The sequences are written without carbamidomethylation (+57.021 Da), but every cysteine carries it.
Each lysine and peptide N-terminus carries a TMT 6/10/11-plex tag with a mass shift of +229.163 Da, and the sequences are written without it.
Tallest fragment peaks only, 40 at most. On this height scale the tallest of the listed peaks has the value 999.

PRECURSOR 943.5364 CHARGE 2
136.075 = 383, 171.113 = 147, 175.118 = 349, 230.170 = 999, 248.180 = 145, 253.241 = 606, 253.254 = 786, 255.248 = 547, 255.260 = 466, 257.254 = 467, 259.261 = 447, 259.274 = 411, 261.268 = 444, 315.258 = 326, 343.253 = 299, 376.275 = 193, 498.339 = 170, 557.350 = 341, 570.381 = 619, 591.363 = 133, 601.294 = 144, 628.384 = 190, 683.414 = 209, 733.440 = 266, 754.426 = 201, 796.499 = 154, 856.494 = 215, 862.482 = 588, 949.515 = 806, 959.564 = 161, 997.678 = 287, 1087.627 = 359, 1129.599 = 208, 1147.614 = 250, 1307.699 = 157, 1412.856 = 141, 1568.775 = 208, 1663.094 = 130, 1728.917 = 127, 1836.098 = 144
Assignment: IVDAVEYLYSQK (0.99)
Calculated mass: 1885.0603 Da | Error: -1.1 ppm | Backbone bonds with an ion: 7 of 11 | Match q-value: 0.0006 | Protein's organism: Mytilus galloprovincialis
Marked peaks: 376.275 (y1+), 591.363 (y3+), 754.426 (y4+), 343.253 (b1+), 557.350 (b3+), 628.384 (b4+), 856.494 (b6+), 315.258 (a1+), 136.075 (immonium Y), 230.170 (whole tag)
Probable co-eluting peptide: IGVAYESPTICTGYGAYIANPLLR (3+, m/z 943.50): 175.118 (y1+), 498.339 (y4+), 570.381 (b4+), 683.414 (y6+), 733.440 (b5+), 796.499 (y7+), 862.482 (b6+), 949.515 (b7+), 959.564 (y8+), 1087.627 (y10+), 1147.614 (b9+), 1307.699 (y12+), 1568.775 (y14+)

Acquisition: The biological source of the sample is Mytilus galloprovincialis. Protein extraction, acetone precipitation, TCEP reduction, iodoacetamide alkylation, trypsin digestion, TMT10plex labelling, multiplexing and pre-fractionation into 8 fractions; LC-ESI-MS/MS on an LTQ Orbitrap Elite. Protein digestion was performed with trypsin. Spectrometer: LTQ Orbitrap Elite.